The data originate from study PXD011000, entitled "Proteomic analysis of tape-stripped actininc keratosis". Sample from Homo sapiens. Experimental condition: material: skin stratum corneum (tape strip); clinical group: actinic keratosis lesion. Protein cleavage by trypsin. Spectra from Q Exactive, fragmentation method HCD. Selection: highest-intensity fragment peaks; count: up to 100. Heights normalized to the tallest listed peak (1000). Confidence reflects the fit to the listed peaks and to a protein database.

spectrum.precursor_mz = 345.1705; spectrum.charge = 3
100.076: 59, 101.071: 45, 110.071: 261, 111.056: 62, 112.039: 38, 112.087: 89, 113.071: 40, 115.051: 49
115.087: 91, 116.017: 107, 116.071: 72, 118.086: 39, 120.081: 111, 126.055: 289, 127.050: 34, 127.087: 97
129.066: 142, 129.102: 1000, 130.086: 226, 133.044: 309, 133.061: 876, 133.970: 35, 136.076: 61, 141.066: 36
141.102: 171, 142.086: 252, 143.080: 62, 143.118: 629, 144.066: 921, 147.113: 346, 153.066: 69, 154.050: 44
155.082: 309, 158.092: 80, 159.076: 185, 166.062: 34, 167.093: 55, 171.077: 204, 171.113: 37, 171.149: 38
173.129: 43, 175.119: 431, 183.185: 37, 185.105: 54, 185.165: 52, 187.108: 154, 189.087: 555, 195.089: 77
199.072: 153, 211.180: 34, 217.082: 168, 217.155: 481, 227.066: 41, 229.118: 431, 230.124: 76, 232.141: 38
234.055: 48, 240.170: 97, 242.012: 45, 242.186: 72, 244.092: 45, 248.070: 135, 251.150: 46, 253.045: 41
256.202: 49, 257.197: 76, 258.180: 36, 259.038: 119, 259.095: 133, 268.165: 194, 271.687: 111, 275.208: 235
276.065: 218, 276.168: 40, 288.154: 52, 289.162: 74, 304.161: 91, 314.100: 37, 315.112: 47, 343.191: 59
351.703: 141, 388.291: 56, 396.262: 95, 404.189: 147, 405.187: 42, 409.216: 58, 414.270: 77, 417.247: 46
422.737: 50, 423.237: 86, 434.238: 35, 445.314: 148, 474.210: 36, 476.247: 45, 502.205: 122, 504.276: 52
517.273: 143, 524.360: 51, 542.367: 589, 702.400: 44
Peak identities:
  129.10 y1-H2O
  130.09 y1-NH3
  133.04 immonium C(cam)
  147.11 y1
  189.09 a2
  199.07 b2-H2O
  217.08 b2
  257.20 y2-H2O
  258.18 y2-NH3
  268.17 int PGI
  271.69 y5++
  275.21 y2
  314.10 b3-H2O
  315.11 int C[Carbamidomethyl]PG
  343.19 y6-NH3++
  351.70 y6++
  388.29 y3
  396.26 int PGIK
  409.22 y7++
  445.31 y4
  542.37 y5
  702.40 y6
Candidates, best first: {"DTDC[Carbamidomethyl]PGIKK": 0.99}
Mods: carbamidomethylation on C4
Elemental formula: C42H72N12O16S
Monoisotopic mass: 1032.4910 Da
Intensity explained: 32%
Bond coverage: 7 of 8
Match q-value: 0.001
From protein: Elafin (PI3, P19957)
Residues: 95-103
Protein's organism: Homo sapiens
Measured neutral mass: 1032.490 Da
Order not shown by the fragments: D1-T2